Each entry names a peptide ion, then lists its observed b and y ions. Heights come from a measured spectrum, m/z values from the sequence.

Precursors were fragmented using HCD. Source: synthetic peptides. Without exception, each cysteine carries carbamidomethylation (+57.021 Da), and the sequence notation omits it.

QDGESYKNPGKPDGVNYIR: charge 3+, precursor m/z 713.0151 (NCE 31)
1. 175.12 / 10 [y1]
2. 244.09 / 7 [b2]
3. 301.11 / 2 [b3]
4. 467.24 / 32 [y8++]
5. 531.29 / 4 [y9++]
6. 565.31 / 6 [y4]
7. 608.33 / 13 [y11++]
8. 665.35 / 6 [y12++]
9. 721.40 / 28 [y6]
10. 729.40 / 3 [y13++]
11. 810.93 / 2 [y14++]
12. 836.43 / 14 [y7]
13. 854.44 / 8 [y15++]
14. 925.42 / 2 [b17++]
15. 933.48 / 100 [y8]
16. 947.48 / 11 [y17++]
17. 1004.99 / 4 [y18++]
18. 1076.46 / 3 [b10]
19. 1118.60 / 3 [y10]
20. 1215.65 / 10 [y11]
21. 1329.69 / 4 [y12]

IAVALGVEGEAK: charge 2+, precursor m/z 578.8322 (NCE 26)
1. 147.11 / 13 [y1]
2. 185.13 / 69 [b2]
3. 284.20 / 33 [b3]
4. 355.23 / 40 [b4]
5. 468.32 / 24 [b5]
6. 486.77 / 23 [y10++]
7. 525.34 / 6 [b6]
8. 533.26 / 13 [y5]
9. 632.33 / 13 [y6]
10. 689.35 / 100 [y7]
11. 802.43 / 50 [y8]
12. 873.47 / 46 [y9]
13. 972.54 / 35 [y10]
14. 1043.57 / 13 [y11]

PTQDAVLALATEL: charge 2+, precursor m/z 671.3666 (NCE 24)
1. 132.10 / 12 [y1]
2. 261.14 / 34 [y2]
3. 327.17 / 9 [b3]
4. 362.19 / 52 [y3]
5. 433.23 / 44 [y4]
6. 442.19 / 14 [b4]
7. 513.23 / 24 [b5]
8. 546.31 / 35 [y5]
9. 612.30 / 78 [b6]
10. 617.35 / 20 [y6]
11. 725.38 / 47 [b7]
12. 730.43 / 27 [y7]
13. 796.42 / 100 [b8]
14. 829.50 / 3 [y8]
15. 909.50 / 70 [b9]
16. 980.54 / 41 [b10]
17. 1081.59 / 21 [b11]
18. 1210.63 / 3 [b12]

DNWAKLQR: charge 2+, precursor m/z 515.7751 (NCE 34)
1. 175.12 / 45 [y1]
2. 230.08 / 39 [b2]
3. 272.68 / 3 [y4++]
4. 303.18 / 24 [y2]
5. 308.20 / 4 [y5++]
6. 401.24 / 44 [y6++]
7. 416.16 / 22 [b3]
8. 416.26 / 60 [y3]
9. 458.26 / 41 [y7++]
10. 487.19 / 7 [b4]
11. 544.36 / 67 [y4]
12. 615.39 / 100 [y5]
13. 728.37 / 2 [b6]
14. 801.47 / 23 [y6]
15. 856.43 / 2 [b7]

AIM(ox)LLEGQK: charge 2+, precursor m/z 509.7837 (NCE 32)
1. 147.11 / 24 [y1]
2. 185.13 / 100 [b2]
3. 275.17 / 9 [y2]
4. 287.66 / 1 [y5++]
5. 332.16 / 65 [b3]
6. 332.19 / 51 [y3]
7. 344.21 / 1 [y6++]
8. 417.72 / 23 [y7++]
9. 445.25 / 14 [b4]
10. 461.24 / 58 [y4]
11. 474.27 / 13 [y8++]
12. 574.32 / 67 [y5]
13. 687.40 / 79 [y6]
14. 834.44 / 86 [y7]
15. 947.52 / 1 [y8]

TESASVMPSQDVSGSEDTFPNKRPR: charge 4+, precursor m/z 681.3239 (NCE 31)
1. 175.12 / 4 [y1]
2. 231.10 / 27 [b2]
3. 272.17 / 7 [y2]
4. 318.13 / 7 [b3]
5. 339.20 / 1 [y8+++]
6. 384.24 / 5 [y6++]
7. 389.17 / 3 [b4]
8. 428.27 / 2 [y3]
9. 497.58 / 4 [y13+++]
10. 508.29 / 22 [y8++]
11. 565.81 / 8 [y9++]
12. 575.27 / 14 [b6]
13. 611.63 / 2 [y16+++]
14. 630.33 / 8 [y10++]
15. 673.00 / 48 [y18+++]
16. 673.84 / 11 [y11++]
17. 702.35 / 41 [y12++]
18. 706.31 / 10 [b7]
19. 716.68 / 12 [y19+++]
20. 745.87 / 100 [y13++]
21. 795.41 / 31 [y14++]
22. 852.92 / 38 [y15++]
23. 916.95 / 18 [y16++]
24. 960.46 / 16 [y17++]
25. 1008.99 / 36 [y18++]
26. 1015.58 / 2 [y8]
27. 1074.51 / 4 [y19++]
28. 1133.48 / 4 [b11]
29. 1167.56 / 7 [y21++]

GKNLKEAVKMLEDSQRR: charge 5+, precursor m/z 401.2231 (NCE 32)
1. 175.12 / 21 [y1]
2. 186.12 / 20 [b2]
3. 230.14 / 1 [y3++]
4. 271.18 / 2 [b5++]
5. 273.66 / 55 [y4++]
6. 300.17 / 13 [b3]
7. 331.17 / 23 [y5++]
8. 335.70 / 4 [b6++]
9. 345.51 / 1 [y8+++]
10. 371.22 / 5 [b7++]
11. 388.20 / 7 [y9+++]
12. 395.69 / 51 [y6++]
13. 404.91 / 1 [b11+++]
14. 413.25 / 10 [b4]
15. 420.75 / 2 [b8++]
16. 421.23 / 2 [y10+++]
17. 444.91 / 7 [y11+++]
18. 452.24 / 100 [y7++]
19. 484.80 / 2 [b9++]
20. 487.92 / 7 [y12+++]
21. 517.76 / 79 [y8++]
22. 530.62 / 5 [y13+++]
23. 541.35 / 3 [b5]
24. 546.31 / 4 [y4]
25. 550.32 / 1 [b10++]
26. 568.31 / 1 [y14+++]
27. 581.80 / 31 [y9++]
28. 631.34 / 8 [y10++]
29. 661.34 / 1 [y5]
30. 666.86 / 7 [y11++]
31. 670.39 / 1 [b6]
32. 731.38 / 5 [y12++]
33. 741.43 / 4 [b7]
34. 790.38 / 1 [y6]
35. 795.43 / 1 [y13++]
36. 840.49 / 4 [b8]

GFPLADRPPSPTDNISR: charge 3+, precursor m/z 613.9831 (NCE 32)
1. 175.12 / 3 [y1]
2. 205.10 / 3 [b2]
3. 262.15 / 1 [y2]
4. 302.15 / 2 [b3]
5. 375.24 / 1 [y3]
6. 401.71 / 3 [y7++]
7. 489.28 / 7 [y4]
8. 542.28 / 3 [y10++]
9. 604.30 / 2 [y5]
10. 620.33 / 11 [y11++]
11. 677.84 / 13 [y12++]
12. 705.35 / 2 [y6]
13. 713.36 / 100 [y13++]
14. 769.90 / 58 [y14++]
15. 802.41 / 3 [y7]
16. 818.43 / 39 [y15++]
17. 889.44 / 1 [y8]
18. 986.49 / 1 [y9]
19. 1083.54 / 5 [y10]

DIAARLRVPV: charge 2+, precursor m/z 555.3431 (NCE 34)
1. 118.09 / 1 [y1]
2. 215.14 / 40 [y2]
3. 229.12 / 13 [b2]
4. 300.16 / 5 [b3]
5. 314.21 / 3 [y3]
6. 370.25 / 1 [y6++]
7. 371.19 / 1 [b4]
8. 398.74 / 28 [b7++]
9. 405.77 / 2 [y7++]
10. 441.29 / 6 [y8++]
11. 470.31 / 2 [y4]
12. 496.80 / 2 [b9++]
13. 497.83 / 100 [y9++]
14. 527.29 / 2 [b5]
15. 583.39 / 6 [y5]
16. 640.38 / 1 [b6]
17. 739.49 / 1 [y6]
18. 796.48 / 1 [b7]
19. 810.53 / 1 [y7]
20. 881.57 / 1 [y8]

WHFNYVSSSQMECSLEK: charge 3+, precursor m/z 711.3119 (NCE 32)
1. 147.11 / 23 [y1]
2. 276.16 / 22 [y2]
3. 324.15 / 41 [b2]
4. 471.21 / 13 [b3]
5. 585.26 / 16 [b4]
6. 636.30 / 35 [y5]
7. 748.32 / 83 [b5]
8. 765.34 / 70 [y6]
9. 847.39 / 54 [b6]
10. 896.39 / 100 [y7]
11. 1024.44 / 16 [y8]
12. 1108.48 / 13 [b9]
13. 1111.48 / 25 [y9]
14. 1285.54 / 25 [y11]

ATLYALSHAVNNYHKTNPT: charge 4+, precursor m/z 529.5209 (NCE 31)
1. 120.07 / 6 [y1]
2. 173.09 / 100 [b2]
3. 217.12 / 71 [y2]
4. 286.18 / 2 [b3]
5. 331.16 / 5 [y3]
6. 349.19 / 11 [y6++]
7. 430.72 / 5 [y7++]
8. 432.21 / 2 [y4]
9. 449.24 / 3 [b4]
10. 465.90 / 9 [y12+++]
11. 487.74 / 3 [y8++]
12. 494.91 / 11 [y13+++]
13. 514.28 / 7 [b10++]
14. 532.60 / 23 [y14+++]
15. 544.76 / 5 [y9++]
16. 556.28 / 54 [y15+++]
17. 560.30 / 16 [y5]
18. 594.29 / 7 [y10++]
19. 610.64 / 95 [y16+++]
20. 629.81 / 16 [y11++]
21. 648.33 / 46 [y17+++]
22. 682.01 / 4 [y18+++]
23. 697.36 / 22 [y6]
24. 698.34 / 26 [y12++]
25. 741.86 / 32 [y13++]
26. 798.40 / 23 [y14++]
27. 833.92 / 40 [y15++]
28. 857.45 / 3 [b8]
29. 860.43 / 3 [y7]
30. 915.45 / 21 [y16++]
31. 974.47 / 3 [y8]
32. 1088.51 / 3 [y9]
33. 1187.58 / 2 [y10]
34. 1258.62 / 2 [y11]

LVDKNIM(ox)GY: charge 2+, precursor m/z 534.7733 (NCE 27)
1. 182.08 / 21 [y1]
2. 213.16 / 40 [b2]
3. 239.10 / 45 [y2]
4. 328.19 / 3 [b3]
5. 342.21 / 1 [b6++]
6. 386.14 / 14 [y3]
7. 415.73 / 5 [b7++]
8. 444.24 / 3 [b8++]
9. 456.28 / 2 [b4]
10. 478.23 / 3 [y8++]
11. 499.22 / 4 [y4]
12. 570.32 / 7 [b5]
13. 613.27 / 3 [y5]
14. 683.41 / 12 [b6]
15. 741.36 / 8 [y6]
16. 830.44 / 21 [b7]
17. 856.39 / 100 [y7]
18. 887.47 / 6 [b8]
19. 955.46 / 20 [y8]

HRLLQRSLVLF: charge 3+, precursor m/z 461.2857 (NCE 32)
1. 166.09 / 75 [y1]
2. 279.17 / 8 [y2]
3. 402.75 / 3 [b6++]
4. 446.27 / 7 [b7++]
5. 502.81 / 46 [b8++]
6. 544.84 / 2 [y9++]
7. 552.34 / 100 [b9++]
8. 608.89 / 38 [b10++]
9. 1004.61 / 1 [b8]

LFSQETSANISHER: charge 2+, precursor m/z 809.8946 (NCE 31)
1. 175.12 / 10 [y1]
2. 261.16 / 39 [b2]
3. 304.16 / 11 [y2]
4. 348.19 / 5 [b3]
5. 441.22 / 19 [y3]
6. 528.25 / 50 [y4]
7. 572.27 / 5 [y10++]
8. 605.29 / 8 [b5]
9. 636.30 / 5 [y11++]
10. 641.34 / 20 [y5]
11. 679.82 / 45 [y12++]
12. 753.35 / 15 [y13++]
13. 755.38 / 36 [y6]
14. 826.42 / 33 [y7]
15. 913.45 / 59 [y8]
16. 1014.50 / 100 [y9]
17. 1143.54 / 76 [y10]
18. 1271.60 / 12 [y11]
19. 1358.63 / 54 [y12]